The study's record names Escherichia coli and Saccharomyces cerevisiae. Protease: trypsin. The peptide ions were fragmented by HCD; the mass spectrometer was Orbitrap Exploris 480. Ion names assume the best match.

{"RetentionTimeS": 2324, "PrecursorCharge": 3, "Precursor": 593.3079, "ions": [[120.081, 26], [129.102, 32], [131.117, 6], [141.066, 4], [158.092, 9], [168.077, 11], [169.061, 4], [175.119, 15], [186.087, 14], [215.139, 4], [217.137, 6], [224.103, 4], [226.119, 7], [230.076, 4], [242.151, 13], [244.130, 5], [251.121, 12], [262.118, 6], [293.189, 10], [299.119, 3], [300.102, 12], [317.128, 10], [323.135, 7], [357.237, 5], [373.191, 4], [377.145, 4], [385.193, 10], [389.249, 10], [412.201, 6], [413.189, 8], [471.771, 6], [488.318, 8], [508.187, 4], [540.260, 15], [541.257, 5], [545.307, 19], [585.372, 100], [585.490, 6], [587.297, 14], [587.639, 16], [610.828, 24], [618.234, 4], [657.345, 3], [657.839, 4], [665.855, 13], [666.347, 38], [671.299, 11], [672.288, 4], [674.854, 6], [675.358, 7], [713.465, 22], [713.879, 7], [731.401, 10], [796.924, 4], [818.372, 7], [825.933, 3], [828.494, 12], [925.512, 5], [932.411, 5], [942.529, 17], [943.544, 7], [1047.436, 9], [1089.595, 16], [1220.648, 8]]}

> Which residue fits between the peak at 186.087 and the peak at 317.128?
The spacing comes out at 131.041. That corresponds to methionine (M), residue mass 131.040.

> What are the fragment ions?
175.12	y1 +R
389.25	y3 +TL
488.32	y4 +V
585.37	y5 +P
293.19	y5++
713.47	y6 +K
357.24	y6++
828.49	y7 +D
942.53	y8 +N
471.77	y8++
1089.60	y9 +F
545.31	y9++
1220.65	y10 +M
610.83	y10++
674.85	y11++ +Q
731.40	y12++ +L
796.92	y13++ +M
186.09	b2 +QG
317.13	b3 +M
925.51	y8-NH3
665.86	y11-H2O++
666.35	y11-NH3++
168.08	b2-H2O
169.06	b2-NH3
299.12	b3-H2O
300.10	b3-NH3
412.20	b4-H2O
413.19	b4-NH3
540.26	b5-H2O
671.30	b6-H2O
672.29	b6-NH3
818.37	b7-H2O
932.41	b8-H2O
1047.44	b9-H2O
158.09	a2
587.30	precursor-H2O+++
587.64	precursor-NH3+++
215.14	internal-TL
230.08	internal-ND
242.15	internal-LQ
244.13	internal-DK
262.12	internal-FN
373.19	internal-MLQ
377.15	internal-FND
508.19	internal-MFND
120.08	imm(F)
675.36	y11++ 13C

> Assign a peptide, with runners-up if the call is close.
QGMLQMFNDKPVTLR 99%

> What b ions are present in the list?
b2 and b3.

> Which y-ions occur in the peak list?
y1, y3, y4, y5, y6, y7, y8, y9, y10, y11, y12 and y13.